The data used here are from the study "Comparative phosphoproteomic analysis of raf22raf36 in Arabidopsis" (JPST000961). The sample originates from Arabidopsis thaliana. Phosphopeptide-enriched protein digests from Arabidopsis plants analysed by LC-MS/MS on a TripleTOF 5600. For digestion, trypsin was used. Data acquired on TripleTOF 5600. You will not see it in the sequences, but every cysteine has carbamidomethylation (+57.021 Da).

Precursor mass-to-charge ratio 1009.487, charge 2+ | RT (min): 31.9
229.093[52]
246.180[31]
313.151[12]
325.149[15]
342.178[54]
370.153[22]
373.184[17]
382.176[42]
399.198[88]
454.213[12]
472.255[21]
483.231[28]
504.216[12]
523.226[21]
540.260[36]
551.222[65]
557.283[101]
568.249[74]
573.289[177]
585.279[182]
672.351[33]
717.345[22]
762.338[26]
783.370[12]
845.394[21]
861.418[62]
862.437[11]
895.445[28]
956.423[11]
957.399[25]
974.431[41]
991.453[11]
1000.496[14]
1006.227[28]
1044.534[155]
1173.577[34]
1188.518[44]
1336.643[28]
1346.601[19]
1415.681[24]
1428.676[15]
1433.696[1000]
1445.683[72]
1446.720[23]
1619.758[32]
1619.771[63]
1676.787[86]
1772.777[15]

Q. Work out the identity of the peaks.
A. 246.180 y2, 573.289 y5, 672.351 y6, 1044.534 y9, 1173.577 y10, 1336.643 y11, 1433.696 y12, 717.345 y12++, 1619.771 y13, 1676.787 y14, 895.445 y15++, 229.093 b2, 342.178 b3, 399.198 b4, 585.279 b5, 845.394 b7, 974.431 b8, 1346.601 b11, 1445.683 b12, 1772.777 b15, 1415.681 y12-H2O, 325.149 b3-NH3, 382.176 b4-NH3, 568.249 b5-NH3, 956.423 b8-H2O, 957.399 b8-NH3, 1428.676 b12-NH3, 557.283 a5, 1000.496 precursor-H2O++, 373.184 internal PFQ, 472.255 internal PFQV

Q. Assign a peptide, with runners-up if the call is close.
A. NNLGWPYEPFQVPDDVK (confidence 0.99)

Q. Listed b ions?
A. b2, b3, b4, b5, b7, b8, b11, b12 and b15.